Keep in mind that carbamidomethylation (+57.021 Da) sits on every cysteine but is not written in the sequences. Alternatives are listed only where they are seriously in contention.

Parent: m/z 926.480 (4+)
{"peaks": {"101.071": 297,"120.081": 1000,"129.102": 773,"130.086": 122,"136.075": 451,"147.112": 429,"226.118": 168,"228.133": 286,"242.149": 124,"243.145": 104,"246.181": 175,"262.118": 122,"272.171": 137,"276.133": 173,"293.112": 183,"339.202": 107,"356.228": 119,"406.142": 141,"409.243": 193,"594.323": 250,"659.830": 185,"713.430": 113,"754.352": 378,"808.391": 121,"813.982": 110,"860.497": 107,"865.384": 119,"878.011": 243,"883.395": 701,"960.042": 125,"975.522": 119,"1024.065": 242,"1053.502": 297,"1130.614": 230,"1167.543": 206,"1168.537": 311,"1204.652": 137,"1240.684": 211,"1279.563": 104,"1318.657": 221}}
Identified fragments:
120.081	F immonium
129.102	y1-H2O
883.395	y8
136.075	Y immonium
147.112	y1
754.352	y7
1168.537	y11
101.071	Q immonium
1053.502	y10
228.133	b2
594.323	y6
878.011	b15++
1024.065	b17++
1130.614	b19++
409.243	y3
293.112	YE internal
246.181	y2
276.133	FQ internal
130.086	y1-NH3
262.118	NF internal
356.228	b3
865.384	y8-H2O
975.522	b8
713.430	b6
813.982	b14++
339.202	b3-NH3
860.497	b7
1279.563	y12-NH3
243.145	NK internal
Match: LNKPFLFDTKPLIVQYEVNFQN[+0.9840]GIECGGAYVK, 0.50; else LNKPFLFDTKPLIVQYEVNFQNGIECGGAYVK selected as M+1, 0.40; else LNKPFLFDTKPLIVQYEVNFQ[+0.9840]NGIECGGAYVK, 0.10
Source protein: Calnexin (CANX, P27824)
Location: 135-166
Taxon: Homo sapiens

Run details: Organism(s): Homo sapiens. Sample details: method: strong cation exchange fractionation; extract: strong cation exchange peptide fraction; fraction: SCX fraction X. Digestion was done with trypsin. Acquired with HCD fragmentation.